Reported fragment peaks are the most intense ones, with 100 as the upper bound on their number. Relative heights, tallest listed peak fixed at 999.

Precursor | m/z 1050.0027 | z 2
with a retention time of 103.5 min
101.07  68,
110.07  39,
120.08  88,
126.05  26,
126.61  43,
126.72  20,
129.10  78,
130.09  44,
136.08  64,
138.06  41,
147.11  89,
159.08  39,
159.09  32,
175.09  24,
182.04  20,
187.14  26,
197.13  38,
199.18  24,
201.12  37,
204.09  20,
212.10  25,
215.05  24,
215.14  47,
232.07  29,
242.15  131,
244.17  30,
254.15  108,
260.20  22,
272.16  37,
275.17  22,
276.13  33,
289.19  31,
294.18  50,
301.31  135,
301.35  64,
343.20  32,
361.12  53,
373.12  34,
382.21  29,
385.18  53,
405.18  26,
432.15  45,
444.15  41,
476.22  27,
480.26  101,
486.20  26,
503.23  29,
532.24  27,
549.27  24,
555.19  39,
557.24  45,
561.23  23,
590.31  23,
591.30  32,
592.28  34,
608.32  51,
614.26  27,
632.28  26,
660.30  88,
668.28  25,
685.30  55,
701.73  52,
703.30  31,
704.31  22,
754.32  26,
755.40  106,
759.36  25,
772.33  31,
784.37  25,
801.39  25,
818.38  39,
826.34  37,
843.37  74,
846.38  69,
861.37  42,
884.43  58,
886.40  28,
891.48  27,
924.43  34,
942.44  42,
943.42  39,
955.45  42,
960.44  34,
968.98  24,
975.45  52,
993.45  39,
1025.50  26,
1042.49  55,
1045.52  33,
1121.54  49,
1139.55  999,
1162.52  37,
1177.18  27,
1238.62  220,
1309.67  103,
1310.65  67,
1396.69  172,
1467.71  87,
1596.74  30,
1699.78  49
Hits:
1. GTLQCEASAVPSAEFQWFK | high, 99%
Modifications: none
Theoretical neutral mass: 2097.9830 Da
Residues the ladder does not order: G1-T2
Fragment matches: 1139.55 -> y(9)+, 1238.62 -> y(10)+, 1396.69 -> y(12)+, 242.15 -> int. LQ, 254.15 -> b(3)-H2O+, 755.40 -> y(5)+, 1309.67 -> y(11)+, 480.26 -> y(3)+, 147.11 -> y(1)+, 120.08 -> imm F, 660.30 -> int. PSAEFQ, 1467.71 -> y(13)+, 129.10 -> y(1)-H2O+, 843.37 -> b(9)-H2O+, 101.07 -> imm Q, 884.43 -> y(6)+, 1042.49 -> y(8)+, 685.30 -> b(7)-H2O+, 385.18 -> int. PSAE, 361.12 -> int. QCE, 608.32 -> y(4)+, 294.18 -> y(2)+, 1699.78 -> y(15)+, 1121.54 -> y(9)-H2O+, 215.14 -> int. TL, 432.15 -> int. QCEA, 130.09 -> y(1)-NH3+, 955.45 -> y(7)+, 942.44 -> b(10)-H2O+, 861.37 -> b(9)+, 943.42 -> b(10)-NH3+, 159.08 -> b(2)+, 197.13 -> int. VP, 272.16 -> b(3)+, 960.44 -> b(10)+, 276.13 -> int. FQ, 159.09 -> imm W, 591.30 -> y(4)-NH3+, 343.20 -> int. TLQ, 703.30 -> b(7)+, 772.33 -> b(8)-H2O+, 244.17 -> a(3)+, 232.07 -> int. QC, 382.21 -> b(4)-H2O+, 503.23 -> b(5)+, 476.22 -> int. AEFQ, 614.26 -> b(6)-H2O+, 532.24 -> int. PSAEF, 632.28 -> b(6)+, 405.18 -> int. EFQ, 187.14 -> int. TL-CO, 486.20 -> b(5)-NH3+, 590.31 -> y(4)-H2O+

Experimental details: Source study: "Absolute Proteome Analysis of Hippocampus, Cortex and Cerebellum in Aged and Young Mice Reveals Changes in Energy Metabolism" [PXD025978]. The material is from Mus musculus. The sample: strain: C57BL/10J; extract: SDS lysate, MED FASP LysC and trypsin digest. Digestion enzyme: trypsin. Instrument: Q Exactive HF, HCD.